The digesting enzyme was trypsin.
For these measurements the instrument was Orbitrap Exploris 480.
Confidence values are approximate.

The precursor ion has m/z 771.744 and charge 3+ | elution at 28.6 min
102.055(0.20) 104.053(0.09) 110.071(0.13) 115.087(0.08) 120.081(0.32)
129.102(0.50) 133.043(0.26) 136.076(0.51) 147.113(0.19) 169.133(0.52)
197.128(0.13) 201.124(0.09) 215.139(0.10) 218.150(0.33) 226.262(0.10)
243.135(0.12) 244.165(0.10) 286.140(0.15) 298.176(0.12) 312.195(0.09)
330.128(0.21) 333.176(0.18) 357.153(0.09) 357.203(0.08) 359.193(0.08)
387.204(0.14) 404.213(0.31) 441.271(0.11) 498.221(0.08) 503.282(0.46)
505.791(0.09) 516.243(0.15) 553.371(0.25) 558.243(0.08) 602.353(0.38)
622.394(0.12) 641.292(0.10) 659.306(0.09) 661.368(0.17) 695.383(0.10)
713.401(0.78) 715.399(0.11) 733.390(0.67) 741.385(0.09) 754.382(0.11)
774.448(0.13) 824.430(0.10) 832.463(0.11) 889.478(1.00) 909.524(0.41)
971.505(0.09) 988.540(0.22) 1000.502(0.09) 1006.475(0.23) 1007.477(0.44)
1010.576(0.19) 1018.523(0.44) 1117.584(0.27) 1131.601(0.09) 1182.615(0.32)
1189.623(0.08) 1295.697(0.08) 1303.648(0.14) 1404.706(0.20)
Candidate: KPLTIC[Carbamidomethyl]PVTDGLEGVMVVADAK (99%)
PTMs: carbamidomethylation on C6; Monoisotopic mass: 2312.2120 Da; Precursor neutral mass: 2312.210 Da; Order taken from the database: K1-I5, P7-V8, D10-G11
Ion assignments:
102.055(0.20) [imm. E] 104.053(0.09) [imm. M] 110.071(0.13) [?] 115.087(0.08) [?] 120.081(0.32) [?]
129.102(0.50) [y1-H2O] 133.043(0.26) [imm. C(cam)] 136.076(0.51) [?] 147.113(0.19) [y1] 169.133(0.52) [internal PV-CO]
197.128(0.13) [internal PV] 201.124(0.09) [y2-NH3] 215.139(0.10) [internal LT] 218.150(0.33) [y2] 226.262(0.10) [?]
243.135(0.12) [y5-H2O²⁺] 244.165(0.10) [?] 286.140(0.15) [internal DGL] 298.176(0.12) [internal PVT] 312.195(0.09) [?]
330.128(0.21) [?] 333.176(0.18) [y3] 357.153(0.09) [?] 357.203(0.08) [b6²⁺] 359.193(0.08) [?]
387.204(0.14) [internal GVMV] 404.213(0.31) [y4] 441.271(0.11) [?] 498.221(0.08) [?] 503.282(0.46) [y5]
505.791(0.09) [b9²⁺] 516.243(0.15) [?] 553.371(0.25) [b5] 558.243(0.08) [?] 602.353(0.38) [y6]
622.394(0.12) [?] 641.292(0.10) [?] 659.306(0.09) [?] 661.368(0.17) [?] 695.383(0.10) [b6-H2O]
713.401(0.78) [b6] 715.399(0.11) [?] 733.390(0.67) [y7] 741.385(0.09) [b14²⁺] 754.382(0.11) [?]
774.448(0.13) [?] 824.430(0.10) [?] 832.463(0.11) [y8] 889.478(1.00) [y9] 909.524(0.41) [b8]
971.505(0.09) [?] 988.540(0.22) [?] 1000.502(0.09) [y10-H2O] 1006.475(0.23) [?] 1007.477(0.44) [?]
1010.576(0.19) [b9] 1018.523(0.44) [y10] 1117.584(0.27) [?] 1131.601(0.09) [y11] 1182.615(0.32) [b11]
1189.623(0.08) [?] 1295.697(0.08) [b12] 1303.648(0.14) [y13] 1404.706(0.20) [y14]